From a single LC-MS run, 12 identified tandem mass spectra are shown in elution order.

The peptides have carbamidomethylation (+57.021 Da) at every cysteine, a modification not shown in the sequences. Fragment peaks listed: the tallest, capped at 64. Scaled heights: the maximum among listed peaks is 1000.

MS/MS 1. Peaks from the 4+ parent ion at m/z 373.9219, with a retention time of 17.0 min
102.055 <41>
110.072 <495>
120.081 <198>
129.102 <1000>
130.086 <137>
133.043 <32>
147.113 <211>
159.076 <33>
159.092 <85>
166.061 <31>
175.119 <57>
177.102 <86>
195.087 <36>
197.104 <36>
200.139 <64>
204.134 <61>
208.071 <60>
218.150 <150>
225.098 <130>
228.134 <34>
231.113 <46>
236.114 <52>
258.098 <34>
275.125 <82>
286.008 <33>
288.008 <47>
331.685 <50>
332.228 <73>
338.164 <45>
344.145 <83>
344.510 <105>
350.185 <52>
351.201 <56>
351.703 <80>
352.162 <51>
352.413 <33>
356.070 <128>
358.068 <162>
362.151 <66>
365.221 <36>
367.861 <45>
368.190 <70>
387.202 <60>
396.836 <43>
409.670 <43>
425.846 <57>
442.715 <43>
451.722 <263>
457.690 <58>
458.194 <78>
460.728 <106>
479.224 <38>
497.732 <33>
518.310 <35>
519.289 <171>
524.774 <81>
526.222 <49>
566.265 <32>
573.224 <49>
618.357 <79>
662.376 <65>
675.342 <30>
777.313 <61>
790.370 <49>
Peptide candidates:
1. SHHHGFDADRDAK	99%
Modified residues: none
Molecular formula: C62H89N23O21
Mass error: -1.2 ppm
Measured neutral mass: 1491.658 Da
Peak labels:
110.072  immonium H
120.081  immonium F
129.102  y1-H2O+
130.086  y1-NH3+
147.113  y1+
197.104  a2+
200.139  y2-H2O+
218.150  y2+
225.098  b2+
344.145  b3-H2O+
352.162  y12++++
352.413  y12++++ M+1
409.670  b7++
425.846  b11+++
497.732  y9++
566.265  y10++
675.342  y6+
790.370  y7+

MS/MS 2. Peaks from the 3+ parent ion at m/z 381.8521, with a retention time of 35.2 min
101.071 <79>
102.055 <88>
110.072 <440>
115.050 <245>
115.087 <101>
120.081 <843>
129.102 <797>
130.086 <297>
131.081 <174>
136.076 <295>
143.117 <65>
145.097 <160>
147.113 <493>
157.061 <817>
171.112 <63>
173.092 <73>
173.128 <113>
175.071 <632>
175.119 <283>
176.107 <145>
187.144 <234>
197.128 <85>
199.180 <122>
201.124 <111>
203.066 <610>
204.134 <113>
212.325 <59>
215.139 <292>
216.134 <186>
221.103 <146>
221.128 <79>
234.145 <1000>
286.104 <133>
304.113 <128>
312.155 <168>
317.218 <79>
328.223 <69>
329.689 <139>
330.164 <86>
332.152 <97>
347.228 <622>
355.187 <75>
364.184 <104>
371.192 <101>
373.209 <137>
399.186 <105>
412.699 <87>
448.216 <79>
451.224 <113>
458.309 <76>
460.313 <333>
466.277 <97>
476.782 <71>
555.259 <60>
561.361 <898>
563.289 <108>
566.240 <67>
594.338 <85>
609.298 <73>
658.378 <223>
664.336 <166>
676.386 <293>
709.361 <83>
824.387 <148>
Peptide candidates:
1. FTADDQYKR	99%
Modified residues: none
Molecular formula: C50H74N14O17
Mass error: -1.0 ppm
Measured neutral mass: 1142.534 Da
Peak labels:
101.071  immonium Q
120.081  immonium F
136.076  immonium Y
175.119  y1+
221.128  a2+
355.187  y5++
412.699  y6++
448.216  y7++
466.277  y3+
594.338  y4+
709.361  y5+
824.387  y6+

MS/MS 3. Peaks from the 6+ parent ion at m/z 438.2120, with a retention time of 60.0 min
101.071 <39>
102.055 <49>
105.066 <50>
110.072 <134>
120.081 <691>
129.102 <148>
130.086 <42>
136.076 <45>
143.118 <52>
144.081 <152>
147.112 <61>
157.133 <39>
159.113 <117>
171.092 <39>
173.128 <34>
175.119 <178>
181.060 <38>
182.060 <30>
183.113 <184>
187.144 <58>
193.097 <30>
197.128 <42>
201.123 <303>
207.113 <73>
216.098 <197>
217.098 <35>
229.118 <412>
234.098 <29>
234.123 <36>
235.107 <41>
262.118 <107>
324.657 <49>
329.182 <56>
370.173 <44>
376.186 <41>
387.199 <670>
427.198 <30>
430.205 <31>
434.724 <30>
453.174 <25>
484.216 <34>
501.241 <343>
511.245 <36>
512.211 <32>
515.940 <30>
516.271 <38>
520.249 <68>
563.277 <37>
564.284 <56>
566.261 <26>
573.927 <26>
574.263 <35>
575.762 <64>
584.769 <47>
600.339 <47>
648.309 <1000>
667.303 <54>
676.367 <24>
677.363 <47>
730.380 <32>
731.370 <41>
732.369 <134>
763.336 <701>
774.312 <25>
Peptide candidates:
1. SQLQSFTIHEDAVEGDHSGHSSKK	90%
Modified residues: none
Molecular formula: C110H170N34O41
Mass error: +0.8 ppm
Measured neutral mass: 2623.228 Da
Peak labels:
101.071  immonium Q
102.055  immonium E
110.072  immonium H
120.081  immonium F
129.102  y1-H2O+
130.086  y1-NH3+
147.112  y1+
216.098  b2+
329.182  b3+
511.245  y10-H2O++
520.249  y10++
573.927  y16+++
574.263  y16+++ M+1
575.762  y11-H2O++
584.769  y11++
730.380  y7+

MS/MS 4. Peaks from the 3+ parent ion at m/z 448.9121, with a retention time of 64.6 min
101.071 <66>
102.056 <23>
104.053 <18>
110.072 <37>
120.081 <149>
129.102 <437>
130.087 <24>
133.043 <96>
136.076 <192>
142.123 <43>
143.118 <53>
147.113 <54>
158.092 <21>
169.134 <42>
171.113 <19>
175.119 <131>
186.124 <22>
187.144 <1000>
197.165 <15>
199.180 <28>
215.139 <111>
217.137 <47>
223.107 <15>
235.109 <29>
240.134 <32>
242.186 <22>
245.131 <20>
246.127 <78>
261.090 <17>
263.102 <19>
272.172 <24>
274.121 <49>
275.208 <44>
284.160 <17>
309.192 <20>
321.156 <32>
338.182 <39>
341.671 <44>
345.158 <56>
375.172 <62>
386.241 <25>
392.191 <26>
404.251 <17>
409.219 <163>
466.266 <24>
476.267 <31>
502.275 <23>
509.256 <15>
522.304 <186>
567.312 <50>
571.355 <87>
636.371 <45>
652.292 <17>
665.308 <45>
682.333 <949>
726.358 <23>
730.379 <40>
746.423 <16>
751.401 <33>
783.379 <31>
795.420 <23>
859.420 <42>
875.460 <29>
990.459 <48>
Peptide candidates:
1. LKIMEYYEKK	90%
Modified residues: none
Molecular formula: C63H101N13O17S
Mass error: -1.1 ppm
Measured neutral mass: 1343.714 Da
Peak labels:
102.056  immonium E
104.053  immonium M
129.102  y1-H2O+
130.087  y1-NH3+
136.076  immonium Y
147.113  y1+
169.134  b3-H2O++
242.186  b2+
275.208  y2+
284.160  y4++
386.241  y3-H2O+
404.251  y3+
567.312  y4+
730.379  y5+
859.420  y6+
990.459  y7+

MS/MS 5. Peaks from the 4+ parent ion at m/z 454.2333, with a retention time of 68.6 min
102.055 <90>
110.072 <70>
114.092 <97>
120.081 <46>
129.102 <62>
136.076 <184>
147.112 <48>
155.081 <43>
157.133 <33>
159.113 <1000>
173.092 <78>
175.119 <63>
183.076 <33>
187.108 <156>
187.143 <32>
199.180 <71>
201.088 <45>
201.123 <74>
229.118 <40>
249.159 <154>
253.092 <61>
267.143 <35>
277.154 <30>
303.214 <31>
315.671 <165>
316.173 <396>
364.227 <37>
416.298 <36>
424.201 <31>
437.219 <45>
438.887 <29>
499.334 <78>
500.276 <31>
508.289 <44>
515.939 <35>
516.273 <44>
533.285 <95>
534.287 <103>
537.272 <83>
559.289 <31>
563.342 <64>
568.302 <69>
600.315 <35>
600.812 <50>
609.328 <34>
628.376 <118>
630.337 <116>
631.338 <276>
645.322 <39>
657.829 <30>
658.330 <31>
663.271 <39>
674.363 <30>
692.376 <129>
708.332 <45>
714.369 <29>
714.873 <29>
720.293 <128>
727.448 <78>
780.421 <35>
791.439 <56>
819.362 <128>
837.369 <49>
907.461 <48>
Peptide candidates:
1. SVEALDHDGVVEM[+15.9949]IRK	99%
Modified residues: oxidation on M13
Molecular formula: C76H128N22O27S
Mass error: +0.1 ppm
Measured neutral mass: 1812.904 Da
Peak labels:
102.055  immonium E
110.072  immonium H
129.102  y1-H2O+
147.112  y1+
159.113  a2+
187.108  b2+
303.214  y2+
416.298  y3+
438.887  y11+++
499.334  y4-CH4SO+
500.276  b5+
600.315  y10++
600.812  y10++ M+1
628.376  y5-CH4SO+
657.829  y11++
658.330  y11++ M+1
674.363  y5-H2O+
692.376  y5+
714.369  y12++
714.873  y12++ M+1
727.448  y6-CH4SO+
791.439  y6+
907.461  p++

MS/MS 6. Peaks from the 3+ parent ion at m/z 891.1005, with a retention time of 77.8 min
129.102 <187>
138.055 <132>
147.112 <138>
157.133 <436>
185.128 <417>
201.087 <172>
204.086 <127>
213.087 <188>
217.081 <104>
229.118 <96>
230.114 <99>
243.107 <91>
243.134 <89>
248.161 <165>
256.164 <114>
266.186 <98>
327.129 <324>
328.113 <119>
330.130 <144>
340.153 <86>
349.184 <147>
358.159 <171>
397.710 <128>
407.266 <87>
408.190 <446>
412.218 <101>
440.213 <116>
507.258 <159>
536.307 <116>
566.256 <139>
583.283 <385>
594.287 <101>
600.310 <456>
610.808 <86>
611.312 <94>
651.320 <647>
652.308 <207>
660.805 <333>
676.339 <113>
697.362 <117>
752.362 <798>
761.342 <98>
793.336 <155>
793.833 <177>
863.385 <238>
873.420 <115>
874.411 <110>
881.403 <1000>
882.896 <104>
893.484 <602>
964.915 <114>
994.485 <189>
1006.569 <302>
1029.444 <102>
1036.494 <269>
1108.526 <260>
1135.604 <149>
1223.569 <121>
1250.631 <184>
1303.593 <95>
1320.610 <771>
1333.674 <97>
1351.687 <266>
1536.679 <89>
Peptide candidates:
1. KTQNQPPVLEDTPDNIETGSVCTK	99%
Modified residues: only the fixed ones
Molecular formula: C111H183N31O43S
Mass error: -0.4 ppm
Measured neutral mass: 2670.280 Da
Peak labels:
129.102  y1-H2O+
147.112  y1+
213.087  int PD
217.081  int DT
230.114  int TQ
243.107  int QN
243.134  int LE
248.161  y2+
327.129  int PDN
349.184  b6++
358.159  int LED
397.710  b7++
407.266  int PPVL
408.190  y3+
440.213  int PDNI
507.258  y4+
536.307  int PPVLE
583.283  b5-NH3+
594.287  y5+
600.310  b5+
651.320  y6+
660.805  y12++
676.339  b12++
697.362  b6+
752.362  y7+
863.385  y8-H2O+
881.403  y8+
893.484  b8+
994.485  y9+
1006.569  b9+
1036.494  y19++
1108.526  y10+
1135.604  b10+
1223.569  y11+
1250.631  b11+
1303.593  y12-NH3+
1320.610  y12+
1333.674  b12-H2O+
1351.687  b12+
1536.679  y14+

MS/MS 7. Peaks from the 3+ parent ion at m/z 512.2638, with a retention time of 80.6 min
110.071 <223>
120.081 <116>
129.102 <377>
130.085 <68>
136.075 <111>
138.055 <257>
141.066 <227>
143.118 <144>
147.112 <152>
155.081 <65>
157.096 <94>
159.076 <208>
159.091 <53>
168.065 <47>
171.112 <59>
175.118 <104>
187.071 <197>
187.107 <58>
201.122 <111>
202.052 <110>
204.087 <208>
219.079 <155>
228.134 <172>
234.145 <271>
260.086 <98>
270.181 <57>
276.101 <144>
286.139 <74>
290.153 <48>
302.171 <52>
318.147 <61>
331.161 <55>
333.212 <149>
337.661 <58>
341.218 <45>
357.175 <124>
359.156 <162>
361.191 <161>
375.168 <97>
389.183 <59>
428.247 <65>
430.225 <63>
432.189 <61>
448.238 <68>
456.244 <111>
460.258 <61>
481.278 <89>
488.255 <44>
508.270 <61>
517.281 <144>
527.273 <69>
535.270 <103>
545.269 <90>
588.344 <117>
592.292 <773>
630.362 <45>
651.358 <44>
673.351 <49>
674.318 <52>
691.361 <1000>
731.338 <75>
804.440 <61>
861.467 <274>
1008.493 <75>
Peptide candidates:
1. ADIGVAM[+15.9949]GIVGSDVSK	99%
Modified residues: oxidation on M7
Molecular formula: C64H111N17O24S
Mass error: -0.8 ppm
Measured neutral mass: 1533.770 Da
Peak labels:
129.102  y1-H2O+
130.085  y1-NH3+
143.118  int IG-CO
147.112  y1+
157.096  int GV
159.076  a2+
171.112  int IG
187.071  b2+
187.107  int VS
219.079  int AM[+15.9949]
228.134  int GVA
234.145  y2+
260.086  int GSD
270.181  int IGV
276.101  int AM[+15.9949]G
286.139  int DIG
318.147  int VAM[+15.9949]
333.212  y3+
341.218  int IGVA
357.175  b4+
359.156  int VGSD
375.168  int GVAM[+15.9949]
389.183  int AM[+15.9949]GI
428.247  a5+
430.225  y4-H2O+
448.238  y4+
456.244  b5+
535.270  y5+
592.292  y6+
673.351  y7-H2O+
674.318  b7+
691.361  y7+
731.338  b8+
804.440  y8+
861.467  y9+
1008.493  y10+

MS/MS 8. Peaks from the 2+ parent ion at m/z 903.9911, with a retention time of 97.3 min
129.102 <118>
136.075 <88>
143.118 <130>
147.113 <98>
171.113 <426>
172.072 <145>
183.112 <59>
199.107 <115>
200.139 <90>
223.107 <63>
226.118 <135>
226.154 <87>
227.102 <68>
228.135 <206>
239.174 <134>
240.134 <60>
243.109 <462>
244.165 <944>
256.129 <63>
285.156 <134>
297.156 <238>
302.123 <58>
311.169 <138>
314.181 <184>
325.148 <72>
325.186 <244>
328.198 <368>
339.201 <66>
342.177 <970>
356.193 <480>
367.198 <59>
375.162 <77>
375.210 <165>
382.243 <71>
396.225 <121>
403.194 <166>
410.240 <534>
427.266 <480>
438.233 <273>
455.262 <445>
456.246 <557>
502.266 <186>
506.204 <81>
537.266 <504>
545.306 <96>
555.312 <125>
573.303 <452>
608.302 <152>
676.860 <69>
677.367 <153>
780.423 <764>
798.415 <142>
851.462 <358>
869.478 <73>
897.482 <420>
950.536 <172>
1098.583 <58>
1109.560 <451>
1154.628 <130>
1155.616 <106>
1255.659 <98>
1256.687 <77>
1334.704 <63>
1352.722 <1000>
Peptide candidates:
1. VAGNIPTGFVAPQVPDPK	99%
Modified residues: none
Molecular formula: C83H131N21O24
Mass error: +0.0 ppm
Measured neutral mass: 1805.968 Da
Peak labels:
129.102  y1-H2O+
143.118  a2+
147.113  y1+
171.113  b2+
172.072  int GN
199.107  int PT
200.139  a3+
226.118  int PQ
226.154  y2-H2O+
228.135  b3+
243.109  int AGN
244.165  y2+
256.129  int PTG
285.156  int GNI
297.156  int APQ
314.181  a4+
325.148  b4-NH3+
325.186  int NIP
342.177  b4+
356.193  int AGNI
396.225  int VAPQ
403.194  int PTGF
427.266  a5+
438.233  b5-NH3+
455.262  b5+
456.246  y4+
502.266  int PTGFV
537.266  int PQVPD
555.312  y5+
573.303  int PTGFVA
676.860  y13++
780.423  y7+
851.462  y8+
950.536  y9+
1154.628  y11+
1255.659  y12+
1334.704  b14-NH3+
1352.722  y13+

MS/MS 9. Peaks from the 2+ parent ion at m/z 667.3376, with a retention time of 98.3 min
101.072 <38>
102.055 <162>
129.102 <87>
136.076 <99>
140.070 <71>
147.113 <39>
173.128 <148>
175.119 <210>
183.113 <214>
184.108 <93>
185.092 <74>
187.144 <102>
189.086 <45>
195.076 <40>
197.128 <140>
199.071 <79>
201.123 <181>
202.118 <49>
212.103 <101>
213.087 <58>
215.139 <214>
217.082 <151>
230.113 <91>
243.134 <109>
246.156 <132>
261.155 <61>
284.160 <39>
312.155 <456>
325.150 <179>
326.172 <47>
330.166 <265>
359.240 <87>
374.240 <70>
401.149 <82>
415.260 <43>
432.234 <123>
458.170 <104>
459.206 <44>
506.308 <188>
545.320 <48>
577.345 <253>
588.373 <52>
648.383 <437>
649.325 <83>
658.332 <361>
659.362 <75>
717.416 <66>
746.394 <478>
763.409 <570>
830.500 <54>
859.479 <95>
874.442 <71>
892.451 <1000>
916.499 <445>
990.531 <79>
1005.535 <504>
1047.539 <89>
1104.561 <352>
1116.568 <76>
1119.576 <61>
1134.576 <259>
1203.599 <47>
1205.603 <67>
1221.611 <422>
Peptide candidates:
1. QTGMGISNIWAR	99%
Modified residues: none
Molecular formula: C57H92N18O17S
Mass error: -0.2 ppm
Measured neutral mass: 1332.661 Da
Peak labels:
101.072  a1+
175.119  y1+
202.118  a2+
212.103  b2-H2O+
213.087  b2-NH3+
230.113  b2+
246.156  y2+
401.149  b4-NH3+
432.234  y3+
458.170  b5-NH3+
545.320  y4+
658.332  p-H2O++
659.362  y5+
746.394  y6+
859.479  y7+
916.499  y8+
1047.539  y9+
1104.561  y10+
1205.603  y11+

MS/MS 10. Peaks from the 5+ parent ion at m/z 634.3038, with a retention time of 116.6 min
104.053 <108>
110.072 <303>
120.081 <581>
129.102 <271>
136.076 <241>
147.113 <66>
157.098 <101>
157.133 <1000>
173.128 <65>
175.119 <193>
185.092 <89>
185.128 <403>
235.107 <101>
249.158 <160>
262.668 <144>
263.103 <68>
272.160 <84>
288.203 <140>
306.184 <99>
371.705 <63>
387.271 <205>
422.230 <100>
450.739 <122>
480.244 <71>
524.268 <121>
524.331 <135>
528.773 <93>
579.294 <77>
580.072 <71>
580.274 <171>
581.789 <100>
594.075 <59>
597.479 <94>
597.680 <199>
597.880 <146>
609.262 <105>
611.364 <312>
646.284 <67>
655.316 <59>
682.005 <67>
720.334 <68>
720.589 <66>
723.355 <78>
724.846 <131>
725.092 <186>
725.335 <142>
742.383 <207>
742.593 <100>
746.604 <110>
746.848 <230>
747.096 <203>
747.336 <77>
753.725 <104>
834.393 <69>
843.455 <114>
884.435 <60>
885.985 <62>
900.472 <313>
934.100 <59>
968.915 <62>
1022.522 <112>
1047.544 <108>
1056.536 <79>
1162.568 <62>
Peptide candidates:
1. AISPDKDNFHFEVKDDFDFGTMSHVIR	99%
Modified residues: none
Molecular formula: C142H207N37O44S
Mass error: +0.2 ppm
Measured neutral mass: 3166.483 Da
Peak labels:
104.053  immonium M
110.072  immonium H
120.081  immonium F
157.098  int SP-CO
157.133  a2+
175.119  y1+
185.092  int SP
185.128  b2+
235.107  int DF-CO
262.668  y4++
263.103  int DF
272.160  b3+
288.203  y2+
306.184  y5++
371.705  y6++
387.271  y3+
422.230  y7++
450.739  y8++
524.268  y9++
524.331  y4+
580.072  y24^5
580.274  y24^5 M+1
581.789  y10++
597.479  y25^5
597.680  y25^5 M+1
597.880  y25^5 M+2
611.364  y5+
655.316  y11++
834.393  y14++
843.455  y7+
900.472  y8+
1047.544  y9+
1162.568  y10+

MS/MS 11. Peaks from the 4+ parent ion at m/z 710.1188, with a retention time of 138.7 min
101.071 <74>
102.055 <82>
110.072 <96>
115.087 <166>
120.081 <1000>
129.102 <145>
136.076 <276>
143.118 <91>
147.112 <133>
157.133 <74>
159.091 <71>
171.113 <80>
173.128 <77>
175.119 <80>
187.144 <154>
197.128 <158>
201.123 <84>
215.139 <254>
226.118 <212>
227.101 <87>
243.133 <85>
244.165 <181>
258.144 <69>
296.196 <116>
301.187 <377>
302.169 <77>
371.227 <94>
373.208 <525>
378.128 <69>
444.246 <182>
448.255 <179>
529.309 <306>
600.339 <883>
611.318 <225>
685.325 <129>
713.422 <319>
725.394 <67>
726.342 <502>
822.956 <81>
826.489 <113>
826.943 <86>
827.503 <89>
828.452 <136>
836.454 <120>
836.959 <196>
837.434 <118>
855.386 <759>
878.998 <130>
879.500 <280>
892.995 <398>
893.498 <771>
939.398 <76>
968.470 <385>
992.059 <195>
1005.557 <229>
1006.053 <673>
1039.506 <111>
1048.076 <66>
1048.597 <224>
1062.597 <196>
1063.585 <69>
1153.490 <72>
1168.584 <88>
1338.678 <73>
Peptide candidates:
1. ITVGLNQQIALHFTDFALEDYFGPK	90%
Modified residues: none
Molecular formula: C133H197N31O38
Mass error: +0.9 ppm
Measured neutral mass: 2836.446 Da
Peak labels:
101.071  immonium Q
102.055  immonium E
110.072  immonium H
120.081  immonium F
129.102  y1-H2O+
136.076  immonium Y
147.112  y1+
187.144  a2+
197.128  b2-H2O+
215.139  b2+
244.165  y2+
258.144  int TVG
296.196  b3-H2O+
301.187  y3+
371.227  b4+
448.255  y4+
611.318  y5+
726.342  y6+
836.454  b8-H2O+
855.386  y7+
968.470  y8+
1039.506  y9+

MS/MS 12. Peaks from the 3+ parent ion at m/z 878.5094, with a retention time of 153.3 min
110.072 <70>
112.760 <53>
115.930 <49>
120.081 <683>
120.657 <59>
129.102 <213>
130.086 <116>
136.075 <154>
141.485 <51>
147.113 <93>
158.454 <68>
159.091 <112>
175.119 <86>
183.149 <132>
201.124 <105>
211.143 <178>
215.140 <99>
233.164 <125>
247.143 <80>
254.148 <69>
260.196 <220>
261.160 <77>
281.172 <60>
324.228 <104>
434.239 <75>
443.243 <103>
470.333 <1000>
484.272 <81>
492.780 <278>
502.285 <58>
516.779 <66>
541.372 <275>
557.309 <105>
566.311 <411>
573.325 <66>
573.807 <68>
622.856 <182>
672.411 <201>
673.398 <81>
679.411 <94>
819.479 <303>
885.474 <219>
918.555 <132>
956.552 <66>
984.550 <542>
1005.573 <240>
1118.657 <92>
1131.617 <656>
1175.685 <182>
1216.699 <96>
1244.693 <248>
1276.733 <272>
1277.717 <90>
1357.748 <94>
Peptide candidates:
1. EQRVTGTLVFILTGLSVFMAPILK	99%
Modified residues: none
Molecular formula: C123H205N29O32S
Mass error: +1.4 ppm
Measured neutral mass: 2632.506 Da
Peak labels:
120.081  immonium F
129.102  y1-H2O+
130.086  y1-NH3+
147.113  y1+
183.149  int PI-CO
201.124  int VT
211.143  int PI
215.140  int TL
233.164  int FI-CO
247.143  int VF
260.196  y2+
261.160  int FI
324.228  int PIL
434.239  b8-H2O++
443.243  b8++
470.333  y4+
492.780  b9++
541.372  y5+
557.309  b10-H2O++
566.311  b10++
622.856  b11++
672.411  y6+
819.479  y7+
885.474  b8+
918.555  y8+
956.552  a9+
984.550  b9+
1005.573  y9+
1118.657  y10+
1131.617  b10+
1175.685  y11+
1216.699  a11+
1244.693  b11+
1276.733  y12+

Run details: Source organism: Mus musculus. Conditions of this sample: genotype: wild type; material: kidney; extract: integral membrane fraction (carbonate-extracted); time: adult. The digestion used trypsin.